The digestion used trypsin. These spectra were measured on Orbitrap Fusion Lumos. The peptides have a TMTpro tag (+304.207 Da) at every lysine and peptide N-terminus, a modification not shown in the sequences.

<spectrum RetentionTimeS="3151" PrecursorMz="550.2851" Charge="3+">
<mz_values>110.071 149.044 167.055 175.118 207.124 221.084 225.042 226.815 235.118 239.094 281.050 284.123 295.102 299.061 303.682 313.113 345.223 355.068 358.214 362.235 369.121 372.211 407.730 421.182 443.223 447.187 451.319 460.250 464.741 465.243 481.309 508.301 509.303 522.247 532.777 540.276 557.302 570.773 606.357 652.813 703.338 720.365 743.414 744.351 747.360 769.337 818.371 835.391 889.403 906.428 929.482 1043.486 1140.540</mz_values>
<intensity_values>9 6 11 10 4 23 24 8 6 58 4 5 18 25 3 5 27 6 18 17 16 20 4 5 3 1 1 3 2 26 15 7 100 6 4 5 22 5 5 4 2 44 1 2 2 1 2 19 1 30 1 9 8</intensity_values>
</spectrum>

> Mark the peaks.
175.118 (y1 +R) | 345.223 (y3 +AV) | 460.250 (y4 +D) | 557.302 (y5 +P) | 720.365 (y6 +Y) | 835.391 (y7 +D) | 906.428 (y8 +A) | 1043.486 (y9 +H) | 522.247 (y9^2) | 1140.540 (y10 +P) | 570.773 (y10^2) | 362.235 (b1 +G) | 509.303 (b2 +F) | 606.357 (b3 +P) | 743.414 (b4 +H) | 372.211 (b4^2) | 407.730 (b5^2 +A) | 929.482 (b6 +D) | 465.243 (b6^2) | 652.813 (b9^2 +YPD) | 443.223 (y4-NH3) | 540.276 (y5-NH3) | 703.338 (y6-NH3) | 818.371 (y7-NH3) | 889.403 (y8-NH3) | 481.309 (a2) | 207.124 (int PH-CO) | 235.118 (int PH) | 284.123 (int PDA) | 421.182 (int PHAD) | 447.187 (int ADYP) | 110.071 (imm(H))

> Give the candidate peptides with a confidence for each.
GFPHADYPDAVR 0.99

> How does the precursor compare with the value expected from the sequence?
The calculated m/z comes out at 550.2849, for an error of +0.3 ppm.

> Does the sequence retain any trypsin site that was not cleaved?
None present.